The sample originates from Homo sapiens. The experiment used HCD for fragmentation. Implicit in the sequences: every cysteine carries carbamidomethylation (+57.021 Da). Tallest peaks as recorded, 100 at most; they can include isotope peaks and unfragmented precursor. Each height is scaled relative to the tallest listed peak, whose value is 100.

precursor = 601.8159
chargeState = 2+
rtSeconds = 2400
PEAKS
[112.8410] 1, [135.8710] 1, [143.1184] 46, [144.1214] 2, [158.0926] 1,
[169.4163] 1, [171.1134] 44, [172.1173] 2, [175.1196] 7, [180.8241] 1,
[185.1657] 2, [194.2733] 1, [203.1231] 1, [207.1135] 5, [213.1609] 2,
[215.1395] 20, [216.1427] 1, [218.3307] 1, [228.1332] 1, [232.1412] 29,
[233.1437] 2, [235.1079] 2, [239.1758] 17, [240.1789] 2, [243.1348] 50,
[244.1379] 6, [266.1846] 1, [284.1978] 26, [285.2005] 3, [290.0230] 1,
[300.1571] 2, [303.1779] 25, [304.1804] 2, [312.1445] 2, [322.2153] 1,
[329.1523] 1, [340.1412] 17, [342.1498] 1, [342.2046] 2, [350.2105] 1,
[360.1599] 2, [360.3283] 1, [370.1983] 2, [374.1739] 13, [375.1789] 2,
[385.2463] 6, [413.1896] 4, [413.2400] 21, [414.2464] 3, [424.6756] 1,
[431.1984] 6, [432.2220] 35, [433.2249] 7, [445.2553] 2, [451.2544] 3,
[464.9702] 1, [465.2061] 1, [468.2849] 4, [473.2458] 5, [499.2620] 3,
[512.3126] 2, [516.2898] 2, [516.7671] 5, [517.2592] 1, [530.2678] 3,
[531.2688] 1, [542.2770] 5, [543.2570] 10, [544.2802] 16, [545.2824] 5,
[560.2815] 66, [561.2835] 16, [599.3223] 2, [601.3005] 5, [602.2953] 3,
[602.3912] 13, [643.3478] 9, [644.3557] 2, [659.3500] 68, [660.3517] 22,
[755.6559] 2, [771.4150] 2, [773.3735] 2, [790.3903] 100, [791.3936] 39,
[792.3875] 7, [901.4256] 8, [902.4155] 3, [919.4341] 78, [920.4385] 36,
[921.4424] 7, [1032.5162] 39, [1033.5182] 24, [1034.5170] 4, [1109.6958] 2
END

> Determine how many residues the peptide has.
Its length is 11 residues.

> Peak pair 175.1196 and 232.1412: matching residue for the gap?
Spacing 57.0216 -> glycine (G), residue mass 57.0215.

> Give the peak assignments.
175.1196 y1 | 232.1412 y2 | 303.1779 y3 | 432.2220 y4 | 560.2815 y5 | 659.3500 y6 | 790.3903 y7 | 919.4341 y8 | 1032.5162 y9 | 516.7671 y9++ | 171.1134 b2 | 284.1978 b3 | 413.2400 b4 | 544.2802 b5 | 643.3478 b6 | 771.4150 b7 | 158.0926 y1-NH3 | 543.2570 y5-NH3 | 901.4256 y8-H2O | 266.1846 b3-H2O | 143.1184 a2 | 385.2463 a4 | 516.2898 a5 | 185.1657 internal VI-CO | 213.1609 internal VI | 215.1395 internal IE-CO | 228.1332 internal VQ | 243.1348 internal IE | 342.1498 internal EMV-H2O | 342.2046 internal VIE | 360.1599 internal EMV | 374.1739 internal IEM | 473.2458 internal VIEM | 144.1214 a2 iso1 | 172.1173 b2 iso1 | 216.1427 internal IE-CO iso1 | 233.1437 y2 iso1 | 244.1379 internal IE iso1 | 285.2005 b3 iso1 | 304.1804 y3 iso1 | 375.1789 internal IEM iso1 | 414.2464 b4 iso1 | 433.2249 y4 iso1 | 545.2824 b5 iso1 | 561.2835 y5 iso1 | 644.3557 b6 iso1 | 660.3517 y6 iso1 | 791.3936 y7 iso1 | 920.4385 y8 iso1 | 921.4424 y8 iso2 | 1033.5182 y9 iso1 | 1034.5170 y9 iso2

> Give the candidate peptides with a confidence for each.
AVIEMVQEAGR
Confidence: very strong, 99%
Runners-up: none

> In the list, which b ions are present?
b2, b3, b4, b5, b6 and b7.

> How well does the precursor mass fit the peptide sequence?
Error +3.9 ppm vs. calculated m/z 601.8135.

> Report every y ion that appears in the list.
y1, y2, y3, y4, y5, y6, y7, y8 and y9.

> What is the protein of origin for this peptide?
Aprataxin (APTX, Q7Z2E3), residues 306 to 316.